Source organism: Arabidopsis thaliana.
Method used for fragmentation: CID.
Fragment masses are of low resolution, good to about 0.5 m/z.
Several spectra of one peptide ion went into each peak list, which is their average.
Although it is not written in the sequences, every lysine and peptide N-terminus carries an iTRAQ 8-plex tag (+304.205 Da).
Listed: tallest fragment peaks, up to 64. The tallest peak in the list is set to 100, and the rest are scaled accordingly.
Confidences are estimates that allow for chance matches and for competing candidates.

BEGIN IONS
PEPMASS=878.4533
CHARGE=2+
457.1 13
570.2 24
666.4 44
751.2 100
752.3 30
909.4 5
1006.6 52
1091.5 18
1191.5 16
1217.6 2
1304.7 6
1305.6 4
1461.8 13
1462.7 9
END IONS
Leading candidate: FLTPEIPDDEIY [firm, 99%]
Elemental formula: C75[13C]7H122N15[15N]O26
Share of listed intensity explained: 64%
Organism: Arabidopsis thaliana
Residues whose order the peaks leave open: F1-L2, P4-I6, P7-D8, D9-E10, I11-Y12
Ions assigned: b3 = 666.4 | y6 = 751.2 | y6 isotope = 752.3 | y10 = 1191.5 | b8 = 1217.6 | b10 = 1461.8 | b10 isotope = 1462.7